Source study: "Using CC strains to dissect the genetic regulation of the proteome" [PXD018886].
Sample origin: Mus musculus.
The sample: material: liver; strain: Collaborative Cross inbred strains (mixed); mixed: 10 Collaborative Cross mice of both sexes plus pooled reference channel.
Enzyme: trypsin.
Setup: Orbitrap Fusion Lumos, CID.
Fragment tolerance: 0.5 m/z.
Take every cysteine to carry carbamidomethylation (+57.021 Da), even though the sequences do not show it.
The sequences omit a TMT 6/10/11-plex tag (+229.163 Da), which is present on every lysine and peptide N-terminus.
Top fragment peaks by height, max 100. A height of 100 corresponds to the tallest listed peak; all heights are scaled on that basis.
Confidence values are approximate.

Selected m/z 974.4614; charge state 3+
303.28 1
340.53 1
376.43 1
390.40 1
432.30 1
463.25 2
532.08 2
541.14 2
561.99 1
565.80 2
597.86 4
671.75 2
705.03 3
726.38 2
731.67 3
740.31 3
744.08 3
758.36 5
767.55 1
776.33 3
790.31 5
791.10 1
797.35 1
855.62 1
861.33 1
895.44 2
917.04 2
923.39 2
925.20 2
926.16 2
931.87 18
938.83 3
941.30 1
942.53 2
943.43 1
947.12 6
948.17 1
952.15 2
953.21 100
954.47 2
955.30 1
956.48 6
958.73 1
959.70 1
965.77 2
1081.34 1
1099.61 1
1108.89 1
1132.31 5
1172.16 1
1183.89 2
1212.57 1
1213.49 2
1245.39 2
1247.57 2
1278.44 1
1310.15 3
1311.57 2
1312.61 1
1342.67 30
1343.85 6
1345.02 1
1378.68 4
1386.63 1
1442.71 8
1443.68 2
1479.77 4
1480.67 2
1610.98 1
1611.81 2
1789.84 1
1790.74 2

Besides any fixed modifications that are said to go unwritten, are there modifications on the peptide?
Yes (oxidation on M2 and oxidation on M3).

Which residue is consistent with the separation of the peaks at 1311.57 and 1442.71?
gap=131.14; residue=methionine (M); residue mass=131.04

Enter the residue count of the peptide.
23 amino acid residues.

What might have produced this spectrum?
1. SM(+15.99)M(+15.99)SVQSSLVMHPIYTYGSEEQR (confidence 0.99)

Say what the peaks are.
| m/z | ion |
|---|---|
| 1132.31 | y9 |
| 1342.67 | y11 |
| 1479.77 | y12 |
| 740.31 | y12^2 |
| 463.25 | b6^2 |
| 1311.57 | b10 |
| 1442.71 | b11 |
| 790.31 | b12^2 |
| 895.44 | b14^2 |
| 1310.15 | b21^2 |
| 1312.61 | b10 isotope |
| 1343.85 | y11 isotope |
| 1443.68 | b11 isotope |
| 1480.67 | y12 isotope |

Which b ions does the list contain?
b6, b10, b11, b12, b14 and b21.

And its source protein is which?
Glutaryl-CoA dehydrogenase, mitochondrial (Gcdh, Q60759), residues 139 to 161.

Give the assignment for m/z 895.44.
The ion observed at m/z 895.44 is b14^2. It represents the first 14 residues (SMMSVQSSLVMHPI), charge 2+.

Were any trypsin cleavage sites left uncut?
No.